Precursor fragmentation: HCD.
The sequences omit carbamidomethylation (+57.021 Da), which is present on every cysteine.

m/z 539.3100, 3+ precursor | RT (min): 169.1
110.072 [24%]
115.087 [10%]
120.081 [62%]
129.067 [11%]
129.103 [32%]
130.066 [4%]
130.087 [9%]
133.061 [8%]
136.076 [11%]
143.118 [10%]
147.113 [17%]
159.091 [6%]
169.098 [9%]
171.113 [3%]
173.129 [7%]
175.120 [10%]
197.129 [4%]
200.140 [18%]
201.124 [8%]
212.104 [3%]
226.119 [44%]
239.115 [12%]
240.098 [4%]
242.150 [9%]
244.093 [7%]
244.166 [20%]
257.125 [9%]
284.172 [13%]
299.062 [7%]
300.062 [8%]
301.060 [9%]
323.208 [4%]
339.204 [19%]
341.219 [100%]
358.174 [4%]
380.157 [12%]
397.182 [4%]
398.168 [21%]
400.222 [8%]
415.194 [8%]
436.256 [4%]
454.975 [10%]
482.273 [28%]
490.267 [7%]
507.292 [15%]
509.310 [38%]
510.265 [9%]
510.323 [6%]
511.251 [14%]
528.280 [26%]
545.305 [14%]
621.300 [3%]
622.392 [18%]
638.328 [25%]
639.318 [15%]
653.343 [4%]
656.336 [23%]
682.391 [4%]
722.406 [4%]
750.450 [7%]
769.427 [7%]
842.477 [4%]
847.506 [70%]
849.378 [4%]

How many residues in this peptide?
15 residues.

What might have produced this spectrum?
* QQTGLQIPQLPAPPK, probability 0.99

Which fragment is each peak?
129.103 [y1-H2O]; 130.087 [y1-NH3]; 147.113 [y1]; 169.098 [internal-PA]; 171.113 [y3 2+]; 226.119 [internal-PQ]; 239.115 [b2-H2O]; 240.098 [b2-NH3]; 242.150 [internal-LQ]; 244.166 [y2]; 257.125 [b2]; 323.208 [y3-H2O]; 339.204 [internal-QIP]; 341.219 [y3]; 358.174 [b3]; 397.182 [b4-H2O]; 398.168 [b4-NH3]; 400.222 [internal-QTGL]; 415.194 [b4]; 436.256 [internal-PQLP]; 507.292 [internal-PQLPA]; 509.310 [y5]; 510.265 [b5-H2O]; 511.251 [b5-NH3]; 528.280 [b5]; 622.392 [y6]; 638.328 [b6-H2O]; 656.336 [b6]; 750.450 [y7]; 769.427 [b7]; 847.506 [y8]

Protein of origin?
MICOS complex subunit MIC13 (MICOS13, Q5XKP0), residues 61 to 75.

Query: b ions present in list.
b2, b3, b4, b5, b6 and b7.

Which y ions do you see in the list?
y1, y2, y3, y5, y6, y7 and y8.

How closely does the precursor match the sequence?
Computed m/z 539.3104, giving -0.7 ppm error.